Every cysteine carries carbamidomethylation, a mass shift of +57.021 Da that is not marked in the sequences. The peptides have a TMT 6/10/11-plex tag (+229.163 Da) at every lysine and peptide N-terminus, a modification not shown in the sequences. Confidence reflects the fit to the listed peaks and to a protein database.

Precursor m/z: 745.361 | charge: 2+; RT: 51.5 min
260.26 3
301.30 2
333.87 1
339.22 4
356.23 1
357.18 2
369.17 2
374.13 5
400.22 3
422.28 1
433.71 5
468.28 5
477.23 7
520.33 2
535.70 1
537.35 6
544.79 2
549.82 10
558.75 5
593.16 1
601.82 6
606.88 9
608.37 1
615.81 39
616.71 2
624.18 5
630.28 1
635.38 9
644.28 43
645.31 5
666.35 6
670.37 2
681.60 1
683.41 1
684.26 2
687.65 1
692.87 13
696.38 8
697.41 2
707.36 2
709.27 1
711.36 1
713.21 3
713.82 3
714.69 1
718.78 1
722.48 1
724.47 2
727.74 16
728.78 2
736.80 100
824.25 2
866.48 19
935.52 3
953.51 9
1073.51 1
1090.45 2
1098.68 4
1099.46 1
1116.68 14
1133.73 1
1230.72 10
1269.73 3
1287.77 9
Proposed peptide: AVHEAESYNGPS (near certain, 99%)
Modifications: only the fixed ones | Elemental formula: C61[13C]4H97N16[15N]O23 | Calculated mass: 1488.7048 Da | Explained intensity: 72% | Cleavages seen: 7 of 11 | Neutral mass: 1488.707 Da | Cleavage: one end was not made by the enzyme
Explained peaks:
ion	m/z
y3	260.26
y4-NH3	357.18
y4	374.13
b2	400.22
b8-H2O++	549.82
b9-H2O++	606.88
b9++	615.81
y6	624.18
b10-H2O++	635.38
b10++	644.28
b4	666.35
b11++	692.87
p-H2O++	736.80
b6	866.48
b7 or y9	953.51
b8-H2O	1098.68
b8	1116.68
b9	1230.72
b10-H2O	1269.73
b10	1287.77

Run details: In terms of species, the sample is from Paratrimastix pyriformis. Recorded for this sample: material: cells; tmt channels: differential centrifugation subcellular fractions (LOPIT). The proteins were cleaved with trypsin. Note that the data were acquired on Orbitrap Fusion with CID fragmentation. Fragment masses are of low resolution, good to about 0.5 m/z.